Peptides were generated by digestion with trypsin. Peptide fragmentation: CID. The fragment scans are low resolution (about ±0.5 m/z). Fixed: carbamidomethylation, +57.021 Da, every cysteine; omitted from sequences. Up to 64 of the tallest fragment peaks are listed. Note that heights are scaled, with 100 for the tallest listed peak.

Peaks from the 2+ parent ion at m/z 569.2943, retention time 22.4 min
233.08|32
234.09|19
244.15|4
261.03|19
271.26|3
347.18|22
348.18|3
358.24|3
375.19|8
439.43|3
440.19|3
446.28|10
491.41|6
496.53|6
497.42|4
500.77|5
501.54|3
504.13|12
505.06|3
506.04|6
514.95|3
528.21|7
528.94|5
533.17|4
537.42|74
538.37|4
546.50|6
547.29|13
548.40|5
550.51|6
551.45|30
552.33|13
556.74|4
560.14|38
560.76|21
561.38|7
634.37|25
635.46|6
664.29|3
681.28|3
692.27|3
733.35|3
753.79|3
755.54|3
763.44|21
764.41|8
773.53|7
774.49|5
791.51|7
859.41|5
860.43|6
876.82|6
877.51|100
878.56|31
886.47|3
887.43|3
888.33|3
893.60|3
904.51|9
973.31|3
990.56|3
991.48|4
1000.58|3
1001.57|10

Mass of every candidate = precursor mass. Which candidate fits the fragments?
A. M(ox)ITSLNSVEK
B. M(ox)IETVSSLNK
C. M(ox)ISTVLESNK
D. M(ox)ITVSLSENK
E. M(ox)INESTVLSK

E. In terms of matched b and y ions, the counts are 7 for A, 9 for B, 7 for C, 6 for D and 16 for E.

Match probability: 99%
Fragment annotation:
  233.08 a2
  234.09 y2
  261.03 b2
  347.18 y3 or a3
  358.24 b3-NH3
  375.19 b3
  446.28 y4
  504.13 b4
  505.06 b4 13C
  547.29 y5
  548.40 y5 13C
  560.14 precursor-H2O^2
  634.37 y6
  635.46 y6 13C
  664.29 a6
  692.27 b6
  763.44 y7
  764.41 y7 13C
  859.41 y8-H2O
  860.43 y8-NH3
  877.51 y8
  878.56 y8 13C
  886.47 b8-H2O
  887.43 b8-NH3
  904.51 b8
  990.56 y9
  991.48 b9